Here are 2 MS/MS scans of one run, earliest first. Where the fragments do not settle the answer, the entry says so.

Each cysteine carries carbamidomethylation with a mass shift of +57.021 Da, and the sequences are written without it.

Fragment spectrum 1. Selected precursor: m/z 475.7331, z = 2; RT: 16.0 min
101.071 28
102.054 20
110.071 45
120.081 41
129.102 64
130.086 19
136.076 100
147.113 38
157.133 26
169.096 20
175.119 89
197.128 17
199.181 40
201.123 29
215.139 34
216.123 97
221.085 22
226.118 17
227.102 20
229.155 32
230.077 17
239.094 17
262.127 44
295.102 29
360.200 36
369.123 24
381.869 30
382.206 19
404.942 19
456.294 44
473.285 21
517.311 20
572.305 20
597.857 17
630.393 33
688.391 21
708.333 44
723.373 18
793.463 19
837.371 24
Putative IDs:
#1 LEM[Oxidation]KEER: 35%
#2 LEEEM[Oxidation]RK: 25%
#3 something else: 40%
More than one sequence is compatible with the scan.
Assigned peaks (top candidate):
102.054	imm E
175.119	y1
215.139	a2
708.333	y5
837.371	y6

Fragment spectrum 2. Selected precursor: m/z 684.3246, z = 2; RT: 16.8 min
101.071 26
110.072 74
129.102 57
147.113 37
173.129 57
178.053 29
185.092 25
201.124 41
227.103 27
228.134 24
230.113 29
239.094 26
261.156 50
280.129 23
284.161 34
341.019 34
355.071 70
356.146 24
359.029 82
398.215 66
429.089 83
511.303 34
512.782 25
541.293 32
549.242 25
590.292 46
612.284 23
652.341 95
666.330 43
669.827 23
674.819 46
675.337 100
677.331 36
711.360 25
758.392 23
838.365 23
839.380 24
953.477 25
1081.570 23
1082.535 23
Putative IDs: no peptide assigned

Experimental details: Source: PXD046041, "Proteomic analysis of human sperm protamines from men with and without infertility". The sample derives from Homo sapiens. Sample details: material: sperm; extract: acid-extracted protamines, gel bands of protamine 1 and 2. Protease used: trypsin. Recorded on Orbitrap Fusion Lumos.